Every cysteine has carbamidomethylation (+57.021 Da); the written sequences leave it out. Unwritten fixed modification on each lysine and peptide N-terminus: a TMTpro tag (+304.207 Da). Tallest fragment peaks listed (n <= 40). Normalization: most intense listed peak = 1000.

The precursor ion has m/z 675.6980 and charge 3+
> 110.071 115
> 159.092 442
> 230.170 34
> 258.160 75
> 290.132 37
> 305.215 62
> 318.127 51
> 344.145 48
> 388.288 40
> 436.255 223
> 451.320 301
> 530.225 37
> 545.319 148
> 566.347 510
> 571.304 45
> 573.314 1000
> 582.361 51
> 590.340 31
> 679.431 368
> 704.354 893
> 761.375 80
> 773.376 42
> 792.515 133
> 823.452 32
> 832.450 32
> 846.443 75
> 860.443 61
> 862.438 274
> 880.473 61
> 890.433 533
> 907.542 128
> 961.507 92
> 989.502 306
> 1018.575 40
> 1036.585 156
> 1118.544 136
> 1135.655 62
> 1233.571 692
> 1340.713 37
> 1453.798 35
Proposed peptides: {"MHMWVEDLLDK": "almost certain"}
Calculated mass: 2024.0720 Da
Error: +0.1 ppm
Cleavages seen: 10 of 10
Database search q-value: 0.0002
Protein: Prenylcysteine oxidase 1 (Pcyox1, Q99ML5)
Location: 152-162
Species: Rattus norvegicus
Precursor neutral mass: 2024.072 Da
Residues whose order the peaks leave open: none
Annotated peaks:
b2	573.314
b3	704.354
b7	1233.571
b4	890.433
y2	566.347
immonium W	159.092
y3	679.431
b5	989.502
y1	451.320
a4	862.438
b1	436.255
y6	1036.585
a2	545.319
b6	1118.544
y4	792.515
y5	907.542
immonium H	110.071
a5	961.507
cleaved tag	305.215
y7	1135.655
int MW	318.127
int VED	344.145
y6-H2O	1018.575
int WVED	530.225
int MW-CO	290.132

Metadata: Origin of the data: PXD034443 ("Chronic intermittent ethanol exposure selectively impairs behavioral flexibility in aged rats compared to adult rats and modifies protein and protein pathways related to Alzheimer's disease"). The origin of the sample is Rattus norvegicus. Recorded for this sample: material: hippocampus; time: aged (70 weeks old at start); tmt mix: ethanol gavage and water gavage rats; fraction: 8. Peptides were produced with trypsin as the protease. For these measurements the instrument was Q Exactive HF.